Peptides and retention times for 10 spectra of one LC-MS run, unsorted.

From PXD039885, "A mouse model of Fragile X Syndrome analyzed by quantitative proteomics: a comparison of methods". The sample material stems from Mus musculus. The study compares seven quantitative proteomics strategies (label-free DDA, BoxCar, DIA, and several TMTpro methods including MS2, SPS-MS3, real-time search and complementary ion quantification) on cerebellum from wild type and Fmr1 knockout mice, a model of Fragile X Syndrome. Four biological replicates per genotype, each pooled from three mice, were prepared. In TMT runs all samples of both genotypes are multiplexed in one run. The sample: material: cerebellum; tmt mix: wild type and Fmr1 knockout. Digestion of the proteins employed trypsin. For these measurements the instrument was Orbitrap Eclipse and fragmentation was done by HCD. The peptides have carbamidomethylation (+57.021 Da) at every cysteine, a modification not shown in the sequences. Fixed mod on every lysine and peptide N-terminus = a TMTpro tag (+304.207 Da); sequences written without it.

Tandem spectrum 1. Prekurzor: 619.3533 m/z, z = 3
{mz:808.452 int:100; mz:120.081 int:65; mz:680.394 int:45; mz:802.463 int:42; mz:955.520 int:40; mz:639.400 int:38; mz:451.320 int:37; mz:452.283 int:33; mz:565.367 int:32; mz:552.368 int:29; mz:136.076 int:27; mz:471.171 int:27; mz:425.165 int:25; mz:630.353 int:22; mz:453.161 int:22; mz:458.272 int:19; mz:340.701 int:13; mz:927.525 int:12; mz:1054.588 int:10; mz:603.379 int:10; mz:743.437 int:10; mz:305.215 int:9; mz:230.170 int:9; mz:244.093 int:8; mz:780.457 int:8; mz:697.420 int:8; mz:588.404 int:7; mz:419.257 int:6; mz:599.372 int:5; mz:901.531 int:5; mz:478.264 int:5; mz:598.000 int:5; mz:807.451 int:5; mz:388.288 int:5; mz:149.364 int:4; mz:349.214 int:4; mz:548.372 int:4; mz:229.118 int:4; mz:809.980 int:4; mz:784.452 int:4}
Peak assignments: 451.320 [y1] | 552.368 [y2] | 639.400 [y3] | 802.463 [y4] | 901.531 [y5] | 452.283 [b1] | 565.367 [b2] | 680.394 [b3] | 808.452 [b4] | 955.520 [b5] | 1054.588 [b6] | 784.452 [y4-H2O] | 780.457 [a4] | 927.525 [a5] | 229.118 [ID internal] | 244.093 [DQ internal] | 120.081 [Imm-F] | 136.076 [Imm-Y] | 305.215 [tag ion]
Top candidate: FIDQFVYSTK
Confidence: very high
Retention time: 58.5 min

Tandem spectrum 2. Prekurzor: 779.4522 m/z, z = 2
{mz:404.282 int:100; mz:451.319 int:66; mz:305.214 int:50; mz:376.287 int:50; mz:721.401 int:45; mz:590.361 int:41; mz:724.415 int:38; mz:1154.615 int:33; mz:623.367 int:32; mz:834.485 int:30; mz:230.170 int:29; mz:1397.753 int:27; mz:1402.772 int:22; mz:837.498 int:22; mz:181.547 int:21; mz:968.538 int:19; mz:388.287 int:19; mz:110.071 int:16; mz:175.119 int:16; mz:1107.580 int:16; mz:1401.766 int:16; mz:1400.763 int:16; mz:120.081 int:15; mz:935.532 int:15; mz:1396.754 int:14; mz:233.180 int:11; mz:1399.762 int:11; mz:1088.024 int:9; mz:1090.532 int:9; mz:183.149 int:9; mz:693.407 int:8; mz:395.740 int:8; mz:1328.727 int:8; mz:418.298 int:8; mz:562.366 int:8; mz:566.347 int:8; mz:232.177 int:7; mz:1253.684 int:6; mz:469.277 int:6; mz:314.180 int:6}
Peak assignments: 451.319 [y1] | 566.347 [y2] | 623.367 [y3] | 724.415 [y4] | 837.498 [y5] | 968.538 [y6] | 1154.615 [y7] | 404.282 [b1] | 590.361 [b2] | 721.401 [b3] | 834.485 [b4] | 935.532 [b5] | 1107.580 [b7] | 376.287 [a1] | 562.366 [a2] | 693.407 [a3] | 305.214 [tag ion]
Top candidate: VWMLTGDK
Confidence: very high
Retention time: 53.8 min

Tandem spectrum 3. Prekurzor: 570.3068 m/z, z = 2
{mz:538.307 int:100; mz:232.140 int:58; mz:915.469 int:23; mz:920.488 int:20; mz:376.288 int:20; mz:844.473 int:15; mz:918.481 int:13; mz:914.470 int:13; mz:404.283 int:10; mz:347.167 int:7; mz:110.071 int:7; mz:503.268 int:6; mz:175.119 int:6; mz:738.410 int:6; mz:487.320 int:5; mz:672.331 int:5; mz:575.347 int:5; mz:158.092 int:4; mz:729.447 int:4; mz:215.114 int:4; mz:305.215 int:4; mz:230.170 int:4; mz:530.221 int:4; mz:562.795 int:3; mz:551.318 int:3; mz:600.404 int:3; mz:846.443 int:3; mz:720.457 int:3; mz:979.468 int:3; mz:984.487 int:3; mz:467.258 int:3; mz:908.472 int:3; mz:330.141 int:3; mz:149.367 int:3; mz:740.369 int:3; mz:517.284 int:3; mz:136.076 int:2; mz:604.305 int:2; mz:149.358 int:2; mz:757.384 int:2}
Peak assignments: 175.119 [y1] | 232.140 [y2] | 347.167 [y3] | 404.283 [b1] | 551.318 [b2] | 908.472 [b5] | 158.092 [y1-NH3] | 215.114 [y2-NH3] | 330.141 [y3-NH3] | 672.331 [y6-CH4SO] | 487.320 [b2-CH4SO] | 600.404 [b3-CH4SO] | 729.447 [b4-CH4SO] | 844.473 [b5-CH4SO] | 376.288 [a1] | 538.307 [precursor-CH4SO++] | 305.215 [tag ion]
Top candidate: VM[Oxidation]LEDGR
Confidence: very high
Retention time: 30.8 min

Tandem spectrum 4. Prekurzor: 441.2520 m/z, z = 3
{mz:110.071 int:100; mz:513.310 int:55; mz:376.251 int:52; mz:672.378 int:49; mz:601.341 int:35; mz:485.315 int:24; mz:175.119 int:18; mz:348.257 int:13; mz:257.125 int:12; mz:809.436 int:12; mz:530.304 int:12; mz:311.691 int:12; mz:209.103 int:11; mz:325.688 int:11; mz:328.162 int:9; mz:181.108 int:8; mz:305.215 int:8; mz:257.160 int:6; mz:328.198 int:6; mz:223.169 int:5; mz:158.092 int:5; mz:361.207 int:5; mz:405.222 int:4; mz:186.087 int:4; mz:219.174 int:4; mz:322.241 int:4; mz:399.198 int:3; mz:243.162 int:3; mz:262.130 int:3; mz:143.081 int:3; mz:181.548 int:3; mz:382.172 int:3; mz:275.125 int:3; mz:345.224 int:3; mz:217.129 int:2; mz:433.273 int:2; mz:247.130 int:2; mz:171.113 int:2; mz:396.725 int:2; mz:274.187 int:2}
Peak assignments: 175.119 [y1] | 274.187 [y2] | 345.224 [y3] | 530.304 [y5] | 601.341 [y6] | 672.378 [y7] | 809.436 [y8] | 405.222 [y8++] | 376.251 [b1] | 513.310 [b2] | 257.160 [b2++] | 325.688 [b3++] | 361.207 [b4++] | 396.725 [b5++] | 158.092 [y1-NH3] | 328.198 [y3-NH3] | 348.257 [a1] | 485.315 [a2] | 143.081 [AA internal] | 171.113 [AV internal] | 181.108 [HA-CO internal] | 186.087 [GQ internal] | 209.103 [HA internal] | 247.130 [HH-CO internal] | 257.125 [AGQ internal] | 275.125 [HH internal] | 328.162 [AAGQ internal] | 110.071 [Imm-H] | 305.215 [tag ion]
Top candidate: AHHAAGQAVR
Confidence: very high
Retention time: 22.7 min

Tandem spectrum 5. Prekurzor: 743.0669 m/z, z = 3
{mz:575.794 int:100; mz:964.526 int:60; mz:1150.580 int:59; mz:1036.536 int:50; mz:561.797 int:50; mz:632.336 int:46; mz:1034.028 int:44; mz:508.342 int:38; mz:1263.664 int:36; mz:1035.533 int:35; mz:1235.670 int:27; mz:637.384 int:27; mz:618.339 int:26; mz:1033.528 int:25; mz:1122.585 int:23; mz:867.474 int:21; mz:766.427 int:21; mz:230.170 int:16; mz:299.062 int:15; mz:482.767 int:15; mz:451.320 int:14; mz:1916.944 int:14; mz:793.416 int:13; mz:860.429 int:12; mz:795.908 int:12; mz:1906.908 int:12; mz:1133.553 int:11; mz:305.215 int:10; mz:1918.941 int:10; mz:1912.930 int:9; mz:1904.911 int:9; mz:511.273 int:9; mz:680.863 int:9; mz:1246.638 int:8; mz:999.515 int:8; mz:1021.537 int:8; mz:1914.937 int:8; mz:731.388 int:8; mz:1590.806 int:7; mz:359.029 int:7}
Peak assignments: 451.320 [y1] | 508.342 [y2] | 637.384 [y3] | 766.427 [y4] | 867.474 [y5] | 964.526 [y6] | 482.767 [y6++] | 1021.537 [b6] | 511.273 [b6++] | 1150.580 [b7] | 575.794 [b7++] | 1263.664 [b8] | 632.336 [b8++] | 680.863 [b9++] | 731.388 [b10++] | 1590.806 [b11] | 795.908 [b11++] | 860.429 [b12++] | 793.416 [b4-NH3] | 1133.553 [b7-NH3] | 1246.638 [b8-NH3] | 1122.585 [a7] | 1235.670 [a8] | 305.215 [tag ion]
Top candidate: ERYGPNELPTEEGK
Confidence: very high
Retention time: 33.2 min

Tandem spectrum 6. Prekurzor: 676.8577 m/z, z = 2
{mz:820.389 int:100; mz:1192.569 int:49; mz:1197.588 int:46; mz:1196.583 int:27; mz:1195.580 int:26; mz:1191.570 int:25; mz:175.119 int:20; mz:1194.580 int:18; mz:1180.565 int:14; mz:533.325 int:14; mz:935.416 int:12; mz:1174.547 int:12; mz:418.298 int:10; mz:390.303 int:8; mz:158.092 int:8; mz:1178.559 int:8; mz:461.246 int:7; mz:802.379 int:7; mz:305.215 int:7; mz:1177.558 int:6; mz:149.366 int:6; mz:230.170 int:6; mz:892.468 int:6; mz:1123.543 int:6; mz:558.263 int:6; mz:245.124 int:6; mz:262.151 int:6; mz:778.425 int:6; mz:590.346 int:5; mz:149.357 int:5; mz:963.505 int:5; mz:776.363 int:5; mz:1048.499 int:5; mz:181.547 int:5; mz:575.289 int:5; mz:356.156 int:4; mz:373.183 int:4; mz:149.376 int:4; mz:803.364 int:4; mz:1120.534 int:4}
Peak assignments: 175.119 [y1] | 262.151 [y2] | 461.246 [y4] | 575.289 [y5] | 820.389 [y8] | 935.416 [y9] | 418.298 [b1] | 533.325 [b2] | 590.346 [b3] | 778.425 [b5] | 892.468 [b6] | 963.505 [b7] | 158.092 [y1-NH3] | 245.124 [y2-NH3] | 373.183 [y3-NH3] | 558.263 [y5-NH3] | 802.379 [y8-H2O] | 803.364 [y8-NH3] | 390.303 [a1] | 305.215 [tag ion]
Top candidate: LDGSTNAQSR
Confidence: very high
Retention time: 25.9 min

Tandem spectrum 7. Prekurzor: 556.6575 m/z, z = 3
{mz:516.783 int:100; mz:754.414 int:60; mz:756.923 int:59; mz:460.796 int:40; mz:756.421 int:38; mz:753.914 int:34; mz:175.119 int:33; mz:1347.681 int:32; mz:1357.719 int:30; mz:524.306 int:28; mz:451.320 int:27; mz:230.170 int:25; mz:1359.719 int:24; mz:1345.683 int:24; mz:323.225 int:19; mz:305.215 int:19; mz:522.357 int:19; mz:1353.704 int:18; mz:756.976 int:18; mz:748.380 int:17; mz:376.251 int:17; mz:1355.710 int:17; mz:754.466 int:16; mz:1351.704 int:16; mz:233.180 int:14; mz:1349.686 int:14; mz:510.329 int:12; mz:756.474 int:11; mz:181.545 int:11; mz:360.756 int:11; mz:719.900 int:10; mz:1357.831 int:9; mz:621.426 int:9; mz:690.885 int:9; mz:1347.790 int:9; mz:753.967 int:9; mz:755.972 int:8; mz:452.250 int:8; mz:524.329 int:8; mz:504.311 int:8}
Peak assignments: 175.119 [y1] | 360.756 [y3++] | 460.796 [y5++] | 376.251 [b1] | 504.311 [b2] | 748.380 [b4] | 690.885 [b7++] | 305.215 [tag ion]
Top candidate: AQEDAEKLR
Confidence: very high
Retention time: 27.5 min

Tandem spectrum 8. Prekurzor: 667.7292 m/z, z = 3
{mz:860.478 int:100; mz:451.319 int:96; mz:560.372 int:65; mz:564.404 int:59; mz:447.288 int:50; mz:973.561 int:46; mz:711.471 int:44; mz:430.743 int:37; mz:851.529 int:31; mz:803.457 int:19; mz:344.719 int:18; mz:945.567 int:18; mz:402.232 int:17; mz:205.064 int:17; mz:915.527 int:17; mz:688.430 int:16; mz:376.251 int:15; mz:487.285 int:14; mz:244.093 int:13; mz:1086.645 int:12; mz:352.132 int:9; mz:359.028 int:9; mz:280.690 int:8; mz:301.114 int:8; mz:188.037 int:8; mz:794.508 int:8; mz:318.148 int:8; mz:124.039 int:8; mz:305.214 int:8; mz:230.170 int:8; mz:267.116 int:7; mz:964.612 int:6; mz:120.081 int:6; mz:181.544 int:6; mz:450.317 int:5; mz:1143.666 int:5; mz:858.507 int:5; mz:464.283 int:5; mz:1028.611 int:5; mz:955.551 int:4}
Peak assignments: 451.319 [y1] | 564.404 [y2] | 711.471 [y3] | 858.507 [y4] | 915.527 [y5] | 1028.611 [y6] | 376.251 [b1] | 447.288 [b2] | 560.372 [b3] | 688.430 [b4] | 803.457 [b5] | 860.478 [b6] | 973.561 [b7] | 1086.645 [b8] | 1143.666 [b9] | 794.508 [y4-CH4SO] | 851.529 [y5-CH4SO] | 964.612 [y6-CH4SO] | 955.551 [b7-H2O] | 945.567 [a7] | 205.064 [GM[Oxidation] internal] | 244.093 [QD internal] | 301.114 [QDG internal] | 318.148 [LGM[Oxidation] internal] | 352.132 [GM[Oxidation]F internal] | 120.081 [Imm-F] | 305.214 [tag ion]
Top candidate: AAIQDGLLGM[Oxidation]FLK
Confidence: very high
Retention time: 63.5 min

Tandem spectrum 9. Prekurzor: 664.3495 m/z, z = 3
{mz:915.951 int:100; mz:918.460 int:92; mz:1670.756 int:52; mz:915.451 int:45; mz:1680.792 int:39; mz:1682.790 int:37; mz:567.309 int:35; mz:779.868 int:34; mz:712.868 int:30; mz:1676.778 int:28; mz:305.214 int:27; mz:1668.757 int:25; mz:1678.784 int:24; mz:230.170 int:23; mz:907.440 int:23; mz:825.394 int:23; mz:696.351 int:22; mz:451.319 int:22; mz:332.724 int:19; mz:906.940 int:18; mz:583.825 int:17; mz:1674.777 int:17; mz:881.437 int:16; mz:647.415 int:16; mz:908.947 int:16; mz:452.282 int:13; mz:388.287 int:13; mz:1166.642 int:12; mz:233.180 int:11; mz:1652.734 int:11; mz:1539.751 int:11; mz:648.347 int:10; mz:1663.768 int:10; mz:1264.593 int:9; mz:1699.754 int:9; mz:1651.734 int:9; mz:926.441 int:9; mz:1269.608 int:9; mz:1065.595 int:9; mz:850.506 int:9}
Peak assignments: 451.319 [y1] | 332.724 [y3++] | 850.506 [y5] | 1065.595 [y7] | 1166.642 [y8] | 583.825 [y8++] | 648.347 [y9++] | 712.868 [y10++] | 1539.751 [y11] | 452.282 [b1] | 567.309 [b2] | 696.351 [b3] | 825.394 [b4] | 926.441 [b5] | 647.415 [y3-NH3] | 305.214 [tag ion]
Top candidate: FDEETTNGEGRK
Confidence: very high
Retention time: 29.0 min

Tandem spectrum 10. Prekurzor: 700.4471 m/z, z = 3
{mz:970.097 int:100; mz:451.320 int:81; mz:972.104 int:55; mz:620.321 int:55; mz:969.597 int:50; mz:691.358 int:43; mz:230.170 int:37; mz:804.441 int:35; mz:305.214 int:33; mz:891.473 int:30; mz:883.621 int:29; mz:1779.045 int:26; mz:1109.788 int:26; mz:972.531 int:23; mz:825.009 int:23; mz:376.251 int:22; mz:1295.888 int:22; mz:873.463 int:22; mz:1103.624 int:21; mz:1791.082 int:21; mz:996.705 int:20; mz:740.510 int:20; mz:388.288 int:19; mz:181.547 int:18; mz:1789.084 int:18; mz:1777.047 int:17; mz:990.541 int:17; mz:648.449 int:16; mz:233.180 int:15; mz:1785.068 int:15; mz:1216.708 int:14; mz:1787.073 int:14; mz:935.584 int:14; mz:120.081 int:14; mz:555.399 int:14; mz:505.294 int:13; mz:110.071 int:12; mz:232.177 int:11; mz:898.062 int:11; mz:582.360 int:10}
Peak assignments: 451.320 [y1] | 883.621 [y2] | 996.705 [y3] | 1109.788 [y4] | 555.399 [y4++] | 1295.888 [y6] | 648.449 [y6++] | 740.510 [y8++] | 376.251 [b1] | 505.294 [b2] | 620.321 [b3] | 691.358 [b4] | 804.441 [b5] | 891.473 [b6] | 990.541 [b7] | 1103.624 [b8] | 1216.708 [b9] | 825.009 [b10++] | 873.463 [b6-H2O] | 972.531 [b7-H2O] | 305.214 [tag ion]
Top candidate: AEDAISVLLKK
Confidence: very high
Retention time: 53.9 min